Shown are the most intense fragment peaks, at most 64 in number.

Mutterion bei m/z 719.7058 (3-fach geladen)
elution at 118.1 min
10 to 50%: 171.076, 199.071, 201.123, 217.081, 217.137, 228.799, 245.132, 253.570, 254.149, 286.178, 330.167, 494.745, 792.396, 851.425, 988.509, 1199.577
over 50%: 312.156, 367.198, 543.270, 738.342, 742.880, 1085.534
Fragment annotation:
738.342: y7
851.425: y8
494.745: y9 2+
1085.534: y10
543.270: y10 2+
1199.577: y11
742.880: y14 2+
217.081: b2
330.167: b3
201.123: y2-NH3
199.071: b2-H2O
312.156: b3-H2O
217.137: internal-LM-CO
245.132: internal-LM
286.178: internal-TAL
Best match: ESLMLVTALNPHIGYDNAAK
ID confidence: 0.90
PTMs: none | Elemental formula: C95H153N25O30S | Precursor error: +0.9 ppm | Matched intensity: 77% | Bond coverage: 8 of 19 | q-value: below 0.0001 | From protein: Probable fumarate hydratase, mitochondrial (fum-1, O17214) | Organism: Caenorhabditis elegans | Measured neutral mass: 2156.096 Da

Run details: Sample from Caenorhabditis elegans. The study asks how C. elegans encodes a learned salt concentration, and seeks neuronal targets of the kinase PKC-1. Neuron-specific proteins were biotinylated by pan-neuronal TurboID and enriched with streptavidin. Total and phosphopeptide profiles were then compared between pkc-1 loss-of-function mutants and worms expressing gain-of-function pkc-1 pan-neuronally, in triplicate. The sample: material: whole animals, neuronal proteins labelled by TurboID; genotype: pan-neuronal pkc-1(A160E) gain of function; pan-neuronal TurboID; time: young adult; extract: streptavidin-enriched proteins, total peptides. Proteins were digested with trypsin. The spectra come from Q Exactive HF, and fragmentation was by HCD.